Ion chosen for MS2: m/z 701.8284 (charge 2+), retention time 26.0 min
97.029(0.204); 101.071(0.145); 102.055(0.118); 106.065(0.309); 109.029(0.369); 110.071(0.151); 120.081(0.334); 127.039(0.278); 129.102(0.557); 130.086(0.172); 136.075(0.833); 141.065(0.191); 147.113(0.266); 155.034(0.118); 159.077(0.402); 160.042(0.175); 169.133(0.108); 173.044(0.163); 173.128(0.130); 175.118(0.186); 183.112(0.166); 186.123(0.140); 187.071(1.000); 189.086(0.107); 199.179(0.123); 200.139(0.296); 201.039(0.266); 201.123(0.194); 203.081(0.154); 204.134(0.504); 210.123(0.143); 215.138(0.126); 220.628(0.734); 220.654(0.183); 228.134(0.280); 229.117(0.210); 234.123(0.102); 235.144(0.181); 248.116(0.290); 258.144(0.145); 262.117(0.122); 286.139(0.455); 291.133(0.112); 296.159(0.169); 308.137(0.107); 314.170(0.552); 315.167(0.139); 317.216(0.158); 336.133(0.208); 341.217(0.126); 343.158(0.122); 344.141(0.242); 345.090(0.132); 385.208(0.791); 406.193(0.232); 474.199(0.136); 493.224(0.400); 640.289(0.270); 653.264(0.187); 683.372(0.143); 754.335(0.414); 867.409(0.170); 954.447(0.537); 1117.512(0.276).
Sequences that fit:
#1 GEVYSINFSSDGK, probability 0.99
Chemical formula: C61H91N15O23; Calculated monoisotopic mass: 1401.6412 Da; Intensity explained: 43%; Bond coverage: 9 of 12; Species: Plasmodium falciparum; Measured neutral mass: 1401.642 Da
Peak labels:
97.029(0.204) = ?; 101.071(0.145) = ?; 102.055(0.118) = imm E; 106.065(0.309) = ?; 109.029(0.369) = ?; 110.071(0.151) = ?; 120.081(0.334) = imm F; 127.039(0.278) = ?; 129.102(0.557) = y1-H2O; 130.086(0.172) = y1-NH3; 136.075(0.833) = imm Y; 141.065(0.191) = ?; 147.113(0.266) = y1; 155.034(0.118) = ?; 159.077(0.402) = a2; 160.042(0.175) = ?; 169.133(0.108) = ?; 173.044(0.163) = ?; 173.128(0.130) = ?; 175.118(0.186) = ?; 183.112(0.166) = ?; 186.123(0.140) = y2-H2O; 187.071(1.000) = b2; 189.086(0.107) = ?; 199.179(0.123) = ?; 200.139(0.296) = ?; 201.039(0.266) = ?; 201.123(0.194) = ?; 203.081(0.154) = ?; 204.134(0.504) = y2; 210.123(0.143) = ?; 215.138(0.126) = ?; 220.628(0.734) = ?; 220.654(0.183) = ?; 228.134(0.280) = ?; 229.117(0.210) = ?; 234.123(0.102) = ?; 235.144(0.181) = ?; 248.116(0.290) = ?; 258.144(0.145) = a3; 262.117(0.122) = ?; 286.139(0.455) = b3; 291.133(0.112) = ?; 296.159(0.169) = ?; 308.137(0.107) = ?; 314.170(0.552) = ?; 315.167(0.139) = int SIN; 317.216(0.158) = ?; 336.133(0.208) = ?; 341.217(0.126) = ?; 343.158(0.122) = ?; 344.141(0.242) = ?; 345.090(0.132) = ?; 385.208(0.791) = ?; 406.193(0.232) = y4; 474.199(0.136) = ?; 493.224(0.400) = y5; 640.289(0.270) = y6; 653.264(0.187) = ?; 683.372(0.143) = ?; 754.335(0.414) = y7; 867.409(0.170) = ?; 954.447(0.537) = y9; 1117.512(0.276) = y10.

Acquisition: organism=Plasmodium falciparum 3D7. Conditions of this sample: treatment: Myc-Trap immunoprecipitation; extract: anti-Myc immunoprecipitate eluate. The proteins were cleaved with trypsin. Setup: Q Exactive HF, HCD.